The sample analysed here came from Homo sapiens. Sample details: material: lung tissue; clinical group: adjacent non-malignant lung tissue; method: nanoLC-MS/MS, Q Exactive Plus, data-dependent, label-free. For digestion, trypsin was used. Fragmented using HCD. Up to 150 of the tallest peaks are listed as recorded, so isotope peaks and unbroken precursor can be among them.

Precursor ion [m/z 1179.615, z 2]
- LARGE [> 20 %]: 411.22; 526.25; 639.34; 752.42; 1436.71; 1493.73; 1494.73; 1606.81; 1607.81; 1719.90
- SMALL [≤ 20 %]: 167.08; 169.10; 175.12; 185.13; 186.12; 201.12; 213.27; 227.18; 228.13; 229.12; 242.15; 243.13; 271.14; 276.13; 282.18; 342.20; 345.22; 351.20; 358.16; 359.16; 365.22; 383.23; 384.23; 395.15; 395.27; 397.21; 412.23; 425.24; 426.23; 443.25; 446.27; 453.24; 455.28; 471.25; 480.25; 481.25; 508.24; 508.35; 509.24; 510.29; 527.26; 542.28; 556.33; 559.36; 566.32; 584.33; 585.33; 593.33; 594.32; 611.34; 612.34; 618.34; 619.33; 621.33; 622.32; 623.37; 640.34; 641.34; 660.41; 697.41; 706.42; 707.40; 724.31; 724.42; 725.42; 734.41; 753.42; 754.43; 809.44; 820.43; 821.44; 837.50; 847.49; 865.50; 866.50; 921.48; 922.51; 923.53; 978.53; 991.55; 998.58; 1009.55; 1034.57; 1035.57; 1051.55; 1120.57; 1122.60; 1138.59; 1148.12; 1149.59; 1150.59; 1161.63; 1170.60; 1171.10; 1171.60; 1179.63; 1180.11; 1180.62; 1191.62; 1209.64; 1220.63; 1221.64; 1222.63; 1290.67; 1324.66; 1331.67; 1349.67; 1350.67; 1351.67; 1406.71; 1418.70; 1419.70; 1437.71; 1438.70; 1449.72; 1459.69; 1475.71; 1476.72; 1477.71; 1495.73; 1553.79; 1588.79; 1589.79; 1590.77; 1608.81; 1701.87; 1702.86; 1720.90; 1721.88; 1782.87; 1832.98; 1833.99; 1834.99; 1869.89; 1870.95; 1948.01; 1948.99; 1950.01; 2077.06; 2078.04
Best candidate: PALEDLLLGSEAN[+0.9840]LTC[+57.0215]TLTGLR
How sure: secure
Other contenders: n/a
Modified residues: deamidation on N13 and carbamidomethylation on C16
Chemical formula: C101H172N26O36S
Calculated mass: 2357.2148 Da
Matched intensity: 84%
Bond coverage: 19 of 21
Precursor neutral mass: 2357.215 Da
Peaks accounted for:
y1 +R	175.12
y3 +GL	345.22
y4 +T	446.27
y5 +L	559.36
y6 +T	660.41
y7 +C[+57.0215]	820.43
y8 +T	921.48
y9 +L	1034.57
y10 +N[+0.9840]	1149.59
y11 +A	1220.63
y12 +E	1349.67
y13 +S	1436.71
y14 +G	1493.73
y15 +L	1606.81
y16 +L	1719.90
y17 +L	1832.98
y18 +D	1948.01
y19 +E	2077.06
b2 +PA	169.10
b3 +L	282.18
b4 +E	411.22
b5 +D	526.25
b6 +L	639.34
b7 +L	752.42
b8 +L	865.50
b10 +GS	1009.55
b11 +E	1138.59
b12 +A	1209.64
b13 +N[+0.9840]	1324.66
y12-18	1331.67
y13-18	1418.70
y14-18	1475.71
y15-18	1588.79
b5-18	508.24
b6-18	621.33
b7-18	734.41
b8-18	847.49
b10-18	991.55
b12-18	1191.62
a4	383.23
a6	611.34
a7	724.42
a8	837.50
parent-18^2+	1170.60
int. AL	185.13
int. DL-28	201.12
int. LL	227.18
int. DL	229.12
int. LE	243.13
int. DLL	342.20
int. LED	358.16
int. DLLL	455.28
int. LEDL	471.25
int. LED isotope	359.16
b4 isotope	412.23
b5-18 isotope	509.24
b5 isotope	527.26
b6-18 isotope	622.32
b6 isotope	640.34
b6 2nd isotope	641.34
a7 isotope	725.42
b7 isotope	753.42
b7 2nd isotope	754.43
y7 isotope	821.44
b8 isotope	866.50
y9 isotope	1035.57
y10 isotope	1150.59
parent-18^2+ isotope	1171.10
parent-18^2+ 2nd isotope	1171.60
y11 isotope	1221.64
y11 2nd isotope	1222.63
y12 isotope	1350.67
y12 2nd isotope	1351.67
y13-18 isotope	1419.70
y13 isotope	1437.71
y13 2nd isotope	1438.70
y14-18 isotope	1476.72
y14 isotope	1494.73
y14 2nd isotope	1495.73
y15-18 isotope	1589.79
y15 isotope	1607.81
y15 2nd isotope	1608.81
y16 isotope	1720.90
y17 isotope	1833.99
y17 2nd isotope	1834.99